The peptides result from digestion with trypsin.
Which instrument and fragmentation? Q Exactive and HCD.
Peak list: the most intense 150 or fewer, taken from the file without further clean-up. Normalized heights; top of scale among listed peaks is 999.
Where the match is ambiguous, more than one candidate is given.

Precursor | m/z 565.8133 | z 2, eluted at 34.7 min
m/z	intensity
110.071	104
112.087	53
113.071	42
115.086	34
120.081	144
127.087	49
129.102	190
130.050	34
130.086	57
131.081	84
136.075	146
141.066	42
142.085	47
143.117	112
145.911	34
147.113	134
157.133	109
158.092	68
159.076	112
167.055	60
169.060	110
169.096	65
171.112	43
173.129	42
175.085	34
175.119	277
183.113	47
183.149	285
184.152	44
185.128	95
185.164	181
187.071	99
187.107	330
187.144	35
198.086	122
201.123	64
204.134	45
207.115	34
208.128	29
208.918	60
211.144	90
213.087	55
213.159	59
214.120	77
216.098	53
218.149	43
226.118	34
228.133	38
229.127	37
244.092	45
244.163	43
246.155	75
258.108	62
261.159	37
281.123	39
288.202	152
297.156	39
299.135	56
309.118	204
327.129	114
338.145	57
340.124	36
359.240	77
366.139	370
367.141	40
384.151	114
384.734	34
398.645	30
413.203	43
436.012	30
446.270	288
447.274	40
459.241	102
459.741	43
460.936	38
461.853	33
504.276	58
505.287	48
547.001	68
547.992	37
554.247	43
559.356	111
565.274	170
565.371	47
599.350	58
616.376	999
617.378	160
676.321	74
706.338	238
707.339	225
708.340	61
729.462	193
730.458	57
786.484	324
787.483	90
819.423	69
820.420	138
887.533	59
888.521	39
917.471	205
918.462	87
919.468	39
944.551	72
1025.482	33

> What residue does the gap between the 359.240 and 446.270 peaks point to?
The gap amounts to 87.030; the matching residue is serine (S) at residue mass 87.032.

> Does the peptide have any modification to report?
No, nothing to report.

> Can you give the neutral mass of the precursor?
M = (m/z − 1.00728) × 2 = 1129.612 Da.

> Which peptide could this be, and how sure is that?
EGGTGLGLSIAR, probability 0.99

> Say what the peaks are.
112.087 imm. R-NH3, 158.092 y1-NH3, 159.076 a2, 169.060 b2-H2O, 175.119 y1, 187.071 b2, 216.098 a3, 228.133 internal GLG, 229.127 y2-NH3, 244.092 b3, 246.155 y2, 327.129 b4-H2O, 359.240 y3, 384.151 b5-H2O, 446.270 y4, 447.274 y4 M+1, 559.356 y5, 599.350 y6-NH3, 616.376 y6, 617.378 y6 M+1, 729.462 y7, 786.484 y8, 787.483 y8 M+1, 887.533 y9, 944.551 y10

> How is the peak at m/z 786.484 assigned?
m/z 786.484 corresponds to y8, i.e. the last 8 residues (GLGLSIAR), charge 1+.

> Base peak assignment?
The annotation at m/z 616.376 is y6, which stands for the last 6 residues (GLSIAR), charge 1+.

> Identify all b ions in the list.
b2 and b3.